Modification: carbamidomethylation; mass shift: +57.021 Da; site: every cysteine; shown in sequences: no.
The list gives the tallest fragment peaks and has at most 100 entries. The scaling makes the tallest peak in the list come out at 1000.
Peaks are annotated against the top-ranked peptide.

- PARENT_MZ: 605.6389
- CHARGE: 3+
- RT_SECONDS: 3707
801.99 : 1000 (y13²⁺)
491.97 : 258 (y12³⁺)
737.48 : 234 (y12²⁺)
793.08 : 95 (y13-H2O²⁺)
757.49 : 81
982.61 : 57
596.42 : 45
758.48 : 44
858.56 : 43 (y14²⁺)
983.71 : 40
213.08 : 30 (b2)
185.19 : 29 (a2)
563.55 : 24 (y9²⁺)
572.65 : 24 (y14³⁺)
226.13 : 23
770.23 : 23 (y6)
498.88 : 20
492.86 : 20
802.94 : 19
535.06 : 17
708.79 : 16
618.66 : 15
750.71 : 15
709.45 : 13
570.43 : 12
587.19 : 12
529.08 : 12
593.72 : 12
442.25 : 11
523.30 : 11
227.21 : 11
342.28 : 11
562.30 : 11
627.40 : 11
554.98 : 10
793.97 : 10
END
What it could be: {"VIEGYQEIIHNESQR": 0.99}
Molecular formula: C78H123N23O27 | Calculated mass: 1813.8959 Da | Precursor error: -0.6 ppm | Intensity explained: 76% | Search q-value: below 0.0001 | Protein: Thymidylate kinase (tmk, P65248) | Measured neutral mass: 1813.895 Da | Residues the ladder does not order: G4-Q6, E7-I9, H10-R15

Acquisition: The sample material stems from Staphylococcus aureus subsp. aureus str. Newman. The sample: strain: Newman; material: cells; medium: chemically defined medium without methionine; treatment: methionine addition after methionine deprivation; dose: 10 mM methionine; time: 60 min after methionine addition; method: Orbitrap Elite, label-free. Enzyme used for proteolysis: trypsin. Fragmented using CID. Fragment m/z values are accurate only to about 0.5.